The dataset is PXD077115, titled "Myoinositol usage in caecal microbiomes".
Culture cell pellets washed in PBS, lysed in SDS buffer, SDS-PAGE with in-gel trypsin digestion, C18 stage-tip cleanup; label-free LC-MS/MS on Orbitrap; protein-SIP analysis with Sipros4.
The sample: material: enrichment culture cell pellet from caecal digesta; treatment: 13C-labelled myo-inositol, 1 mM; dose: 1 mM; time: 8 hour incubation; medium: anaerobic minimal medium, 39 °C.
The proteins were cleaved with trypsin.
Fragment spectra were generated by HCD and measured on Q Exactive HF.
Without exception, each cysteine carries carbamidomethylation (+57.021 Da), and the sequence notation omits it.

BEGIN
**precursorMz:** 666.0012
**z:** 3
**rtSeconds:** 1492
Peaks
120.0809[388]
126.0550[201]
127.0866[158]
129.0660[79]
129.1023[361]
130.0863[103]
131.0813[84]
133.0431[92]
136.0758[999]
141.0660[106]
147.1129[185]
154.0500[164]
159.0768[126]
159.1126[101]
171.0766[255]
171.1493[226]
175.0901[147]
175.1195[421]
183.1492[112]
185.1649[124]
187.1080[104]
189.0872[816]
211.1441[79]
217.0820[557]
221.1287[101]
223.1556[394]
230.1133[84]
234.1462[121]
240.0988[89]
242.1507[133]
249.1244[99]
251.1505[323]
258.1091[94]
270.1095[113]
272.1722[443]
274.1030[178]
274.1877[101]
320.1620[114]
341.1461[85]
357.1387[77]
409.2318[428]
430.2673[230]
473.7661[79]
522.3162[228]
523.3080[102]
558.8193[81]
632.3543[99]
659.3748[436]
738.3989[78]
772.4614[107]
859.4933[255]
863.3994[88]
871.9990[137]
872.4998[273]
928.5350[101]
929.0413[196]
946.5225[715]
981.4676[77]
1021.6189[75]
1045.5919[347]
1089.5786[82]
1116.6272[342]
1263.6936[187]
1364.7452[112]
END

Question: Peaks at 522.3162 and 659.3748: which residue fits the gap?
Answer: That is a gap of 137.0586, so it matches histidine (H) (residue mass 137.0589).

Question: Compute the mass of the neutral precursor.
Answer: It comes to 1994.982 Da, via (m/z − 1.00728) × 3.

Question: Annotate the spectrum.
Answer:
y1 175.1195
y2 272.1722
y3 409.2318
y4 522.3162
y5 659.3748
y6 772.4614
y7 859.4933
y8 946.5225
y8++ 473.7661
y9 1045.5919
y10 1116.6272
y10++ 558.8193
y11 1263.6936
y11++ 632.3543
y12 1364.7452
b2 217.0820
b3 274.1030
y13-NH3++ 738.3989
b4-H2O 357.1387
a2 189.0872
int. GT-CO 131.0813
int. GT-H2O 141.0660
int. GT 159.0768
int. VS-CO 159.1126
int. VS 187.1080
int. TF-CO 221.1287
int. IH-CO 223.1556
int. QT 230.1133
int. EQ-H2O 240.0988
int. TF 249.1244
int. IH 251.1505
int. EQ 258.1091
int. TFA 320.1620
imm F 120.0809

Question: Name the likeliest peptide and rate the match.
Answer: SEGTEQTFAVSSIHIHPR
Confidence: firm

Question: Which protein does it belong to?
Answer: pancreatic elastase (CELA1, A0A1D5PGJ4), residues 91 to 108.

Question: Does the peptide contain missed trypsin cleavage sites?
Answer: No missed sites.